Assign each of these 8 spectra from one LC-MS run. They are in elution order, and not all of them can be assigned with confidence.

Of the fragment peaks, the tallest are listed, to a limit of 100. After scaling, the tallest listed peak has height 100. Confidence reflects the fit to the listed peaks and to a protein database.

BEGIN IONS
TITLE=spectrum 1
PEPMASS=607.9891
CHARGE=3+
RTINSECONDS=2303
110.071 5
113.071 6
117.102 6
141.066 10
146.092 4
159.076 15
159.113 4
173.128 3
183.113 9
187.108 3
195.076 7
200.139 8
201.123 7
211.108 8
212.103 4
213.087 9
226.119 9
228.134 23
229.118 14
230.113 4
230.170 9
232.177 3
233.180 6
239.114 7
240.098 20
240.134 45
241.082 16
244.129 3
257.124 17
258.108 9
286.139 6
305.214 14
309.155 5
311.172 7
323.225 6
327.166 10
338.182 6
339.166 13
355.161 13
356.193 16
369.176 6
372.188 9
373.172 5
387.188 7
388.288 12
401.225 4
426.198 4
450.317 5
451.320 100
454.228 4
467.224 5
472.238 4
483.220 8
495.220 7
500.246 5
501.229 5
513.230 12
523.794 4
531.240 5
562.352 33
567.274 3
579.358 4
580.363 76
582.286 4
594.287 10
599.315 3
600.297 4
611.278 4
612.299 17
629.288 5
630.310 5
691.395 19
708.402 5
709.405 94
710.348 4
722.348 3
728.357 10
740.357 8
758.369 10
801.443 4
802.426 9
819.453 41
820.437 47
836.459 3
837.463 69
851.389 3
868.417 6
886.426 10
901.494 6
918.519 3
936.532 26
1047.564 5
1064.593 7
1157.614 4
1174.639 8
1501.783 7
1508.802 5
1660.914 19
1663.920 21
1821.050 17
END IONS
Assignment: GTVEGSVQQVQEEK(tmtpro) (confident)
PTMs: a TMTpro tag on K14 | Elemental formula: C70[13C]7H129N19[15N]2O29 | Precursor neutral mass: 1820.945 Da
Fragment ions: 141.066 b2-18, 159.076 b2, 159.113 internal SV-28, 173.128 internal TV-28, 183.113 internal TV-18, 187.108 internal SV, 200.139 internal VQ-28, 201.123 internal TV, 211.108 internal VE-18, 226.119 internal GSV-18, 228.134 internal VQ, 229.118 internal VE, 230.113 internal QE-28, 240.098 internal QE-18, 240.134 b3-18, 244.129 internal GSV, 257.124 internal QQ, 258.108 internal QE, 286.139 internal VEG, 305.214 intact tag, 356.193 internal VQQ, 369.176 b4-18, 372.188 internal GSVQ, 373.172 internal VEGS, 387.188 b4, 426.198 b5-18, 451.320 y1, 513.230 b6-18, 523.794 y6-18(2+), 531.240 b6, 562.352 y2-18, 580.363 y2, 612.299 b7-18, 630.310 b7, 691.395 y3-18, 709.405 y3, 740.357 b8-18, 758.369 b8, 819.453 y4-18, 820.437 y4-17, 837.463 y4, 868.417 b9-18, 886.426 b9, 918.519 y5-18, 936.532 y5, 1047.564 y6-17, 1064.593 y6, 1174.639 y7-18

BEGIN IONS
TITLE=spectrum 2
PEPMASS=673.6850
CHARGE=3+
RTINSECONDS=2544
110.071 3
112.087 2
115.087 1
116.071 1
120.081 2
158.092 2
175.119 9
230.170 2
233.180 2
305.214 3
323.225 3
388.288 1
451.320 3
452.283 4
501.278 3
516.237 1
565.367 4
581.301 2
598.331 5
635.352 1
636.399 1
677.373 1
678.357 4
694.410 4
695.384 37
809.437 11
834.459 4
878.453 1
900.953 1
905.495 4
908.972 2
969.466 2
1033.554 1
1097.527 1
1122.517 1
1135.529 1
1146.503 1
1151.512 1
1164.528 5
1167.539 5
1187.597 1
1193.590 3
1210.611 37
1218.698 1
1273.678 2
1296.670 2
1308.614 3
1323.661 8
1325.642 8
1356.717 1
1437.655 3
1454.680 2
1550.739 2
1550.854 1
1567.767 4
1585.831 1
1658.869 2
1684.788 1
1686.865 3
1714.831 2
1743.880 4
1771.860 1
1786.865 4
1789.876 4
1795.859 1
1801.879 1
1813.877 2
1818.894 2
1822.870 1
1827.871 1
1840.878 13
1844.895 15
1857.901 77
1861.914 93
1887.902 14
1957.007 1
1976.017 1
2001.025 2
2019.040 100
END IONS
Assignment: (tmtpro)-FLEN(deam)C(cam)QARPPPAGTR (confident)
PTMs: a TMTpro tag on the N-terminus, deamidation on N4 and carbamidomethylation on C5 | Elemental formula: C81[13C]7H140N24[15N]2O26S | Precursor neutral mass: 2018.033 Da
Fragment ions: 112.087 Imm-R-17, 120.081 Imm-F, 158.092 y1-17, 175.119 y1, 305.214 intact tag, 452.283 b1, 501.278 y5, 516.237 internal C(cam)QAR, 565.367 b2, 581.301 y6-17, 598.331 y6, 677.373 y7-18, 678.357 y7-17, 694.410 b3, 695.384 y7, 809.437 b4, 834.459 y8-17, 905.495 y9-17, 969.466 b5, 1033.554 y10-17, 1097.527 b6, 1193.590 y11-17, 1210.611 y11, 1308.614 y12-17, 1325.642 y12, 1437.655 y13-17, 1454.680 y13, 1550.739 y14-17, 1567.767 y14, 1658.869 a12, 1686.865 b12, 1743.880 b13, 2019.040 parent

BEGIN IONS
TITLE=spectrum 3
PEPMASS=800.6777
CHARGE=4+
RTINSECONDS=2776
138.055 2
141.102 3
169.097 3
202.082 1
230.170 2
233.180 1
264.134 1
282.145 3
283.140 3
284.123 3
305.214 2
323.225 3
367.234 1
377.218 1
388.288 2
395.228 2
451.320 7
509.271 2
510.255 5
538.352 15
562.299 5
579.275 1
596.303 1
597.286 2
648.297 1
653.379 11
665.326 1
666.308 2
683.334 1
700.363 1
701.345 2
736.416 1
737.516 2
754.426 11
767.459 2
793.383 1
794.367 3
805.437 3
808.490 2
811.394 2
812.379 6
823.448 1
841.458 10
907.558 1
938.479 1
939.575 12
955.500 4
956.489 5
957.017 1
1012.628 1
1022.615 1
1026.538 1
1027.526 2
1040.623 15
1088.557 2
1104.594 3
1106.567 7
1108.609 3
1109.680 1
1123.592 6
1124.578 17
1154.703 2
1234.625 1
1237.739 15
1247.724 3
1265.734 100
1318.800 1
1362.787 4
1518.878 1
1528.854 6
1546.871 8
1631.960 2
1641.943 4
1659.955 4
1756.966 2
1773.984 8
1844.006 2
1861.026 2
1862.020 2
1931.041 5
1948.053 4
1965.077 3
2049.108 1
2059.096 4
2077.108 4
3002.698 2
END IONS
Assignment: (tmtpro)-K(tmtpro)SDTPQPPSLN(deam)SSQPANSTDSK(tmtpro) (possible) / (tmtpro)-K(tmtpro)SDTPQPPSLNSSQ(deam)PANSTDSK(tmtpro) (possible)
Precursor neutral mass: 3198.682 Da
Fragment ions (best match): 141.102 internal PA-28, 169.097 internal PA, 202.082 internal NS, 264.134 internal PPS-18, 282.145 internal PPS, 283.140 internal PAN, 305.214 intact tag, 395.228 internal PPSL, 451.320 y1, 510.255 internal PPSLN(deam), 538.352 y2, 562.299 y8(2+), 597.286 internal PPSLN(deam)S, 653.379 y3, 736.416 y4-18, 737.516 b1, 754.426 y4, 823.448 y5-18, 841.458 y5, 938.479 y6-17, 939.575 b3, 955.500 y6, 1012.628 a4, 1022.615 b4-18, 1026.538 y7, 1040.623 b4, 1106.567 y8-17, 1123.592 y8, 1234.625 y9-17, 1237.739 a6, 1247.724 b6-18, 1265.734 b6, 1362.787 b7, 1518.878 a9, 1528.854 b9-18, 1546.871 b9, 1631.960 a10, 1641.943 b10-18, 1659.955 b10, 1756.966 b11-18, 1844.006 b12-18, 1862.020 b12, 1931.041 b13-18, 2049.108 a14, 2059.096 b14-18, 2077.108 b14

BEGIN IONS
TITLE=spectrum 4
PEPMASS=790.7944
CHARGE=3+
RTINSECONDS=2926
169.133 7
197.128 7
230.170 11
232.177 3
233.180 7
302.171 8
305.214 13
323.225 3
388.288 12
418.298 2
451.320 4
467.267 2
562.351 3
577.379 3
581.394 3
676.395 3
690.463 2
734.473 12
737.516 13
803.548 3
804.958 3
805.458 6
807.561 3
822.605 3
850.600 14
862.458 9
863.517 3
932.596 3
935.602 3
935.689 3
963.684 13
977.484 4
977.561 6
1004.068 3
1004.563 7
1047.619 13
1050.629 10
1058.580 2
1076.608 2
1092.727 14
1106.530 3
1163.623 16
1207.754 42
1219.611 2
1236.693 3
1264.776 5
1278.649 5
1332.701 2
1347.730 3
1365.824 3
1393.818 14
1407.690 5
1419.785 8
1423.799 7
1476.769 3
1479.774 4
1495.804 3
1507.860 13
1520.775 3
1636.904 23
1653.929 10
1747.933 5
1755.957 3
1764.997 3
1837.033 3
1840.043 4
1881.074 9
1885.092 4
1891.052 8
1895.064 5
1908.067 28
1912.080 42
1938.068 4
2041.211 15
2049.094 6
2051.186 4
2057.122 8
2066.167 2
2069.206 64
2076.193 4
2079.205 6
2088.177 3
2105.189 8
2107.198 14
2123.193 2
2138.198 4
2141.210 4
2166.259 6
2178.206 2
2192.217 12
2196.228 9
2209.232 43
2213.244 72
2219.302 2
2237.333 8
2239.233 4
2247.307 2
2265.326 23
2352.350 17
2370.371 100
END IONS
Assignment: (tmtpro)-K(tmtpro)IIEN(deam)GENEK(tmtpro)PVS (confident)
PTMs: a TMTpro tag on the N-terminus, a TMTpro tag on K1, deamidation on N5 and a TMTpro tag on K10 | Elemental formula: C86[13C]21H179N19[15N]6O33 | Precursor neutral mass: 2369.361 Da
Fragment ions: 302.171 y3, 305.214 intact tag, 676.395 internal NEK(tmtpro), 734.473 y4, 737.516 b1, 822.605 a2, 850.600 b2, 863.517 y5, 935.689 a3, 963.684 b3, 977.561 y6, 1092.727 b4, 1163.623 y8, 1207.754 b5, 1264.776 b6, 1278.649 y9, 1365.824 a7, 1393.818 b7, 1407.690 y10, 1507.860 b8, 1520.775 y11, 1636.904 b9, 2041.211 a10, 2051.186 b10-18, 2069.206 b10, 2166.259 b11, 2237.333 a12, 2247.307 b12-18, 2265.326 b12, 2370.371 parent

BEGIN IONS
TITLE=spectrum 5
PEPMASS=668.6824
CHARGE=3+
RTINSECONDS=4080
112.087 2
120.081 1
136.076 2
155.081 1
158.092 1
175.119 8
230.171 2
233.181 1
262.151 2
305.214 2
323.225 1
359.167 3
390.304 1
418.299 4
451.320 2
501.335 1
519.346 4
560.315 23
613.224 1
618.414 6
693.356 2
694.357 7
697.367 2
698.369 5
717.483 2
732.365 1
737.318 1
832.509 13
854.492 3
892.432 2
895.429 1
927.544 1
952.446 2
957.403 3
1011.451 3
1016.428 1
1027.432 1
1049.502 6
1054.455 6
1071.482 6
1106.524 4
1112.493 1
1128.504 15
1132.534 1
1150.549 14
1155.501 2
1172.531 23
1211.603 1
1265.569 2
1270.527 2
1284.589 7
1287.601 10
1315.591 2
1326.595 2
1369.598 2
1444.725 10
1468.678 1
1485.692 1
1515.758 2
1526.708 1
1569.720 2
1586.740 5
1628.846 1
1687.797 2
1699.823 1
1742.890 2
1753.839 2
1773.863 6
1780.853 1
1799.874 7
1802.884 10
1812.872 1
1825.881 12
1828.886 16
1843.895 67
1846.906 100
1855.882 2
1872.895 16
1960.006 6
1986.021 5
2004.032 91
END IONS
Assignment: (tmtpro)-LTVVDTPGYGDAINSR + a sodium ion in place of a proton (+21.982 Da) (site open) (probable)
Precursor neutral mass: 2003.025 Da
Fragment ions: 112.087 Imm-R-17, 136.076 Imm-Y, 158.092 y1-17, 175.119 y1, 262.151 y2, 305.214 intact tag, 359.167 y3-17, 390.304 a1, 418.299 b1, 501.335 b2-18, 519.346 b2, 560.315 y5, 618.414 b3, 717.483 b4, 732.365 y7, 854.492 b5, 895.429 y8, 952.446 y9, 1049.502 y10, 1132.534 y11-18, 1150.549 y11, 1270.527 y12-17, 1369.598 y13-17, 1444.725 b11, 1468.678 y14-17, 1485.692 y14, 1515.758 b12, 1569.720 y15-17, 1586.740 y15, 1628.846 b13, 1742.890 b14, 2004.032 parent

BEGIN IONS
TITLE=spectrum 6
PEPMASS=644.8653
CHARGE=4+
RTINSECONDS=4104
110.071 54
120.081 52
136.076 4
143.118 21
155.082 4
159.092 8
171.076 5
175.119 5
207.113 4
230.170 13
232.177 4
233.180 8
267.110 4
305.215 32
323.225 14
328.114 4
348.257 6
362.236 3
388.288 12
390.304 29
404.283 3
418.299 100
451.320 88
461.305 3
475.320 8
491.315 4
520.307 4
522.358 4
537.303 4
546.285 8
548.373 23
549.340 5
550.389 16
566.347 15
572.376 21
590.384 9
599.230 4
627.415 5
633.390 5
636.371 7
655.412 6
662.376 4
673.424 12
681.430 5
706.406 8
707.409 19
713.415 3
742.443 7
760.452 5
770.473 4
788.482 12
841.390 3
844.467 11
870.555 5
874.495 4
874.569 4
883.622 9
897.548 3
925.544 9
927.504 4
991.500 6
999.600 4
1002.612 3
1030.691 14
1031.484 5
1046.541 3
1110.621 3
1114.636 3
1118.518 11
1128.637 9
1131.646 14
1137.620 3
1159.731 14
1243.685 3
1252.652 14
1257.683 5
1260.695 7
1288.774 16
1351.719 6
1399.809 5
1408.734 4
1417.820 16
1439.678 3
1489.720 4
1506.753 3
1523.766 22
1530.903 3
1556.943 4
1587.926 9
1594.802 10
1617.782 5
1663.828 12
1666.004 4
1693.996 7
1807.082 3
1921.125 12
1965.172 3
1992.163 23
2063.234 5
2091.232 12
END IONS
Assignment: (tmtpro)-IPGTSNN(deam)GLEEEFK(tmtpro)K(tmtpro) (probable)
PTMs: a TMTpro tag on the N-terminus, deamidation on N7, a TMTpro tag on K14 and a TMTpro tag on K15 | Elemental formula: C96[13C]21H189N21[15N]6O36 | Precursor neutral mass: 2575.432 Da
Fragment ions: 120.081 Imm-F, 305.215 intact tag, 390.304 a1, 418.299 b1, 451.320 y1, 572.376 b3, 655.412 b4-18, 673.424 b4, 742.443 b5-18, 760.452 b5, 874.495 b6, 883.622 y2, 1030.691 y3, 1046.541 b8, 1159.731 y4, 1288.774 y5, 1399.809 y6-18, 1417.820 y6, 1530.903 y7, 1587.926 y8

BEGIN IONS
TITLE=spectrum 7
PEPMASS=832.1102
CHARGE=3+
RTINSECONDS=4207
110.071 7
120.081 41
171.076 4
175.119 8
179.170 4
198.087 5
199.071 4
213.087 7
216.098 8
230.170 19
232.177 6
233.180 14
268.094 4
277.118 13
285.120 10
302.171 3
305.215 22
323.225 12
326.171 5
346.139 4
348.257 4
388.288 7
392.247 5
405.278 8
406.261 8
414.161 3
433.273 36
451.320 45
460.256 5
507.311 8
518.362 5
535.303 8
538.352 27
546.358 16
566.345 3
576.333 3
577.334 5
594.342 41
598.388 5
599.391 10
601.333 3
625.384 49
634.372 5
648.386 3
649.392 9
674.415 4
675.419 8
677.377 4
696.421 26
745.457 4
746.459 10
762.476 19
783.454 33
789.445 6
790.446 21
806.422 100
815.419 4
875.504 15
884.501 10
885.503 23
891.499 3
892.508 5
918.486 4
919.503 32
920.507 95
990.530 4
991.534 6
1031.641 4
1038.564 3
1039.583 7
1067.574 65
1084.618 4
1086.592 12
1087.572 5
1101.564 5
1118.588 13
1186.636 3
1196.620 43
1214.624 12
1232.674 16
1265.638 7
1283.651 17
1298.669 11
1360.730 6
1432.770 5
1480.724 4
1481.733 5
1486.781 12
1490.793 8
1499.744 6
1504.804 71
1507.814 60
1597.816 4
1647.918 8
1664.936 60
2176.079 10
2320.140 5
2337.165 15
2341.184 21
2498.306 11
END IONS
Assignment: (tmtpro)-TTSPDLFESQSLTSASSK(tmtpro) (confident)
PTMs: a TMTpro tag on the N-terminus and a TMTpro tag on K18 | Elemental formula: C95[13C]14H178N22[15N]4O39 | Precursor neutral mass: 2493.309 Da
Fragment ions: 120.081 Imm-F, 302.171 internal SLT, 305.215 intact tag, 326.171 internal PDL, 406.261 b1, 451.320 y1, 507.311 b2, 538.352 y2, 566.345 a3, 576.333 b3-18, 594.342 b3, 625.384 y3, 696.421 y4, 783.454 y5, 806.422 b5, 884.501 y6, 919.503 b6, 1084.618 y8, 1480.724 b11-17, 1481.733 b11-17 iso1

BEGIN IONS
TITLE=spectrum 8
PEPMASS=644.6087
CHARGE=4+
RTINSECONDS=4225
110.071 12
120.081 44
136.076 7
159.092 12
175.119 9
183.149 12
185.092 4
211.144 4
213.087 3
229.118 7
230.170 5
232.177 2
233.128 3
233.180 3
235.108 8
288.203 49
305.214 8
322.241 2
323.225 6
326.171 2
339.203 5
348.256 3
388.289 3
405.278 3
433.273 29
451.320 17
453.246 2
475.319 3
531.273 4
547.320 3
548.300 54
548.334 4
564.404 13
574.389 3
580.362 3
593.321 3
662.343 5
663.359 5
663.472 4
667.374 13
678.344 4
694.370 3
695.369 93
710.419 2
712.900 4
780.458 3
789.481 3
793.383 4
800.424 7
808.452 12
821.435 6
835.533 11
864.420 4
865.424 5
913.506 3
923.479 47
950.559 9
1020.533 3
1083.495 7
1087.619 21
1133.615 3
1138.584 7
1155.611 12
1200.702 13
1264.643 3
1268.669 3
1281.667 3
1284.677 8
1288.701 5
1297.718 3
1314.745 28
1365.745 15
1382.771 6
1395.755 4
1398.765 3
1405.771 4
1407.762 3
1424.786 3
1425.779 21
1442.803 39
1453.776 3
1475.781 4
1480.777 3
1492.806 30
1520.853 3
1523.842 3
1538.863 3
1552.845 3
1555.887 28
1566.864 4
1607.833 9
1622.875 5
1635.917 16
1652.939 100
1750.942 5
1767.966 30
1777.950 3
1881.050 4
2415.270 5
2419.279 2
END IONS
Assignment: (tmtpro)-QN(deam)FIDPLQNLHDK(tmtpro)DLR (confident)
PTMs: a TMTpro tag on the N-terminus, deamidation on N2 and a TMTpro tag on K13 | Elemental formula: C102[13C]14H185N27[15N]4O34 | Precursor neutral mass: 2574.406 Da
Fragment ions: 110.071 Imm-H, 120.081 Imm-F, 175.119 y1, 183.149 internal PL-28, 185.092 internal DP-28, 211.144 internal PL, 213.087 internal DP, 229.118 internal ID, 288.203 y2, 305.214 intact tag, 326.171 internal IDP, 339.203 internal PLQ, 405.278 a1, 433.273 b1, 453.246 internal PLQN, 531.273 b2-17, 548.300 b2, 548.334 internal DK(tmtpro), 663.359 internal DK(tmtpro)D, 667.374 a3, 678.344 b3-17, 695.369 b3, 712.900 y9-18(2+), 780.458 a4, 800.424 internal HDK(tmtpro)D, 808.452 b4, 835.533 y4, 923.479 b5, 950.559 y5, 1020.533 b6, 1087.619 y6, 1133.615 b7, 1200.702 y7, 1297.718 y8-17, 1314.745 y8, 1424.786 y9-18, 1425.779 y9-17, 1442.803 y9, 1538.863 y10-17, 1555.887 y10, 1635.917 y11-17, 1652.939 y11, 1750.942 y12-17, 1767.966 y12, 1881.050 y13

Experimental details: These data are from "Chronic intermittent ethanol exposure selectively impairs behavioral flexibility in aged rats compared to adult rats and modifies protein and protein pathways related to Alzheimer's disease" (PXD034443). Sample organism: Rattus norvegicus. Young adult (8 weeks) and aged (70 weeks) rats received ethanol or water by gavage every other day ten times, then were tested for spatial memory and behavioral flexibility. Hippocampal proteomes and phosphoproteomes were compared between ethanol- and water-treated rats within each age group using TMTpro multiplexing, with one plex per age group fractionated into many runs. Experimental condition: material: hippocampus; time: aged (70 weeks old at start); tmt mix: ethanol gavage and water gavage rats; fraction: 1. Proteins were proteolysed with trypsin. Data acquired on Q Exactive HF.